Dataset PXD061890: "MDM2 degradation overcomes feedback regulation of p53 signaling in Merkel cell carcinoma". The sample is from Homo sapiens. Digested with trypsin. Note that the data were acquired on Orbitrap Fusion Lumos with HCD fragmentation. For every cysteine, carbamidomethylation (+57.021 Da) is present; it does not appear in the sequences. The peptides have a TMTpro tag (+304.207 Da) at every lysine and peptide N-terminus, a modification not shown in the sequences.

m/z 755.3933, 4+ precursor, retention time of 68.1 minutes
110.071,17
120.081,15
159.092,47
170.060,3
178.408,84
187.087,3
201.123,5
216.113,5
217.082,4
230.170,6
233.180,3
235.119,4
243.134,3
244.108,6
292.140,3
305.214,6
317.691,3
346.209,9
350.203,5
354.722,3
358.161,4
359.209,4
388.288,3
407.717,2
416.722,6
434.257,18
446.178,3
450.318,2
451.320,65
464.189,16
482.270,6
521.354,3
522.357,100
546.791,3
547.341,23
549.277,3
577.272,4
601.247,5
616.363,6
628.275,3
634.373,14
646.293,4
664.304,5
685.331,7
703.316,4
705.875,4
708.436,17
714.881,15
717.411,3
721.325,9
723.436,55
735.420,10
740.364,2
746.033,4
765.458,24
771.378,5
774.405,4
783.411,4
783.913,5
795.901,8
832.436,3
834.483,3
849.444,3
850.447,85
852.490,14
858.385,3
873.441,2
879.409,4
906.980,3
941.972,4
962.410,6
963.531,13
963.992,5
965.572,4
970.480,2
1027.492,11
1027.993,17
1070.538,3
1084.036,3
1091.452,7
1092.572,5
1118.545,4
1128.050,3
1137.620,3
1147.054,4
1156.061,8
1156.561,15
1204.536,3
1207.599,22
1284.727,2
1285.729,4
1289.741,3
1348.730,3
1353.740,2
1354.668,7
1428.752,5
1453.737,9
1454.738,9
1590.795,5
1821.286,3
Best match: ELSTDIEDFVHPGHGDLSGWAK (99%)
Modified residues: only the fixed ones; Molecular formula: C123[13C]14H206N30[15N]4O42; Precursor error: +2.0 ppm; Bond coverage: 18 of 21; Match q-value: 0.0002; Protein: Uracil-DNA glycosylase (UNG, P13051); Species: Homo sapiens; Order not shown by the fragments: P12-H14, G15-D16
Peak assignments:
451.32 → y(1)+
522.36 → y(2)+
708.44 → y(3)+
354.72 → y(3)++
765.46 → y(4)+
852.49 → y(5)+
965.57 → y(6)+
1137.62 → y(8)+
1428.75 → y(11)+
714.88 → y(11)++
783.41 → y(12)++
963.99 → y(15)++
434.26 → b(1)+
547.34 → b(2)+
634.37 → b(3)+
735.42 → b(4)+
850.45 → b(5)+
963.53 → b(6)+
1092.57 → b(7)+
1207.60 → b(8)+
1354.67 → b(9)+
1453.74 → b(10)+
1590.80 → b(11)+
795.90 → b(11)++
1027.49 → b(16)++
685.33 → b(16)+++
1084.04 → b(17)++
1156.06 → b(19)++
346.21 → y(3)-NH3++
834.48 → y(5)-H2O+
705.88 → y(11)-H2O++
774.41 → y(12)-H2O++
616.36 → b(3)-H2O+
717.41 → b(4)-H2O+
832.44 → b(5)-H2O+
1118.55 → b(18)-H2O++
1147.05 → b(19)-H2O++
201.12 → int. LS
216.11 → int. GW-CO
217.08 → int. TD
235.12 → int. HP
243.13 → int. IE
244.11 → int. GW
292.14 → int. HPG
358.16 → int. DIE
464.19 → int. PGHGD
577.27 → int. PGHGDL
110.07 → imm(H)
120.08 → imm(F)
159.09 → imm(W)
305.21 → whole tag
783.91 → y(12)++ isotope
1027.99 → b(16)++ isotope
1156.56 → b(19)++ isotope
1454.74 → b(10)+ isotope